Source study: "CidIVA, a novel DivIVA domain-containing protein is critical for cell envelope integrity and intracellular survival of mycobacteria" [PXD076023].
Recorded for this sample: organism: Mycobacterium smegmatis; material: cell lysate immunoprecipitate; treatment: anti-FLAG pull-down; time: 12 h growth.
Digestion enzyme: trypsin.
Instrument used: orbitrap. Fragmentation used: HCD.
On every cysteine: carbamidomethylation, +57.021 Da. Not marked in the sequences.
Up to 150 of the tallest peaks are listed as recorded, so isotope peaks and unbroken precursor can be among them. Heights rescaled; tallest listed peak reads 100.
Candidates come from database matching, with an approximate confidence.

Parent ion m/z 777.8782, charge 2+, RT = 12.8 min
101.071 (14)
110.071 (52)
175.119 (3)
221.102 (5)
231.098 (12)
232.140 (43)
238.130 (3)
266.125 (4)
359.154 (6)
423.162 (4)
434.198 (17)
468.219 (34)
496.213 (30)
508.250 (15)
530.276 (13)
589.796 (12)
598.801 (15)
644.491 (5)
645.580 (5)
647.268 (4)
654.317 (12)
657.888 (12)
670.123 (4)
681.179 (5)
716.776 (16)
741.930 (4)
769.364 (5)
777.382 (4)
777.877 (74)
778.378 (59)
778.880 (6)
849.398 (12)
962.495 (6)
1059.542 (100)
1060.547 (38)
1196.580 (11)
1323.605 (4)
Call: TEQHPLATKDSDGR
Confidence: almost certain, 99%
Alternatives: none
PTMs: none
Monoisotopic mass: 1553.7434 Da
Precursor error: -1.0 ppm
Intensity explained: 87%
Cleavages seen: 8 of 13
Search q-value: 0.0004
Observed mass: 1553.742 Da
Order not fixed by the main ion series: T1-E2, A7-D10, S11-D12
Annotation:
101.071: immonium Q
110.071: immonium H
175.119: y1
231.098: b2
232.140: y2
238.130: int QH-CO
266.125: int QH
359.154: b3
434.198: y4
468.219: a4
496.213: b4
530.276: y10++
589.796: y11-H2O++
598.801: y11++
654.317: y12-NH3++
769.364: precursor-NH3++
777.877: precursor++
778.378: precursor++ M+1
778.880: precursor++ M+2
849.398: y8
962.495: y9
1059.542: y10
1060.547: y10 M+1
1196.580: y11
1323.605: b12